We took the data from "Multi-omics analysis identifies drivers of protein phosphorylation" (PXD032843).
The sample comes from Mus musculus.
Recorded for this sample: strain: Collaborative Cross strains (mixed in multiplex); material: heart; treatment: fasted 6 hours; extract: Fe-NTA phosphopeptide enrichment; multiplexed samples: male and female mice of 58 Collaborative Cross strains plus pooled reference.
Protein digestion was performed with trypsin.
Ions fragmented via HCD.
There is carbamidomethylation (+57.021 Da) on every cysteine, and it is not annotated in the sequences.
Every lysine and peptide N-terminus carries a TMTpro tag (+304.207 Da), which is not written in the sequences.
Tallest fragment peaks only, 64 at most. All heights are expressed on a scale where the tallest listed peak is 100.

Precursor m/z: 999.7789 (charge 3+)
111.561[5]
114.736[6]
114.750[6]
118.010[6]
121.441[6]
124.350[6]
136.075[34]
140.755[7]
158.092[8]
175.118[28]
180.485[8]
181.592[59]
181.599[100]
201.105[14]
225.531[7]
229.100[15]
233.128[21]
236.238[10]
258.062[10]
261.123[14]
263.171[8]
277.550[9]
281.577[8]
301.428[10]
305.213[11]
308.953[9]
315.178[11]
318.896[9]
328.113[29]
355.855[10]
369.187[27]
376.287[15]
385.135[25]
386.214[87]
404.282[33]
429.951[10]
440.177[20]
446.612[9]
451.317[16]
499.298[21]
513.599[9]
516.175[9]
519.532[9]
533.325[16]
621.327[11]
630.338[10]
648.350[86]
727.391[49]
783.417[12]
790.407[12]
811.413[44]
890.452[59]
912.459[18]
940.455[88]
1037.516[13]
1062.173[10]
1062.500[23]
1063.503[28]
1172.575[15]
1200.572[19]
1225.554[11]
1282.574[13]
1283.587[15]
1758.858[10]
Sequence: VEDYEPYPDDGMGYGDYPMLPNR (99%)
Formula: C127[13C]7H190N28[15N]2O44S2; Theoretical neutral mass: 2996.3169 Da; Error: -0.7 ppm; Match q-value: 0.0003; Neutral mass: 2996.315 Da; Residues whose order the peaks leave open: P8-M12, G15-D16, P21-N22
Annotated peaks: y1 +R 175.12 | y3 +PN 386.21 | y4 +L 499.30 | y5 +M 630.34 | y6 +P 727.39 | y7 +Y 890.45 | y9 +GD 1062.50 | y10 +Y 1225.55 | y11 +G 1282.57 | b1 +V 404.28 | b2 +E 533.33 | b3 +D 648.35 | b4 +Y 811.41 | b5 +E 940.46 | b6 +P 1037.52 | b7 +Y 1200.57 | y1-NH3 158.09 | y3-NH3 369.19 | a1 376.29 | a4 783.42 | a5 912.46 | a7 1172.58 | PM-CO internal 201.11 | PM internal 229.10 | PY-CO internal 233.13 | PY internal 261.12 | PDD internal 328.11 | PDDG internal 385.14 | PDDGM internal 516.18 | immonium Y 136.08 | tag ion 305.21 | y9 isotope 1063.50 | y11 isotope 1283.59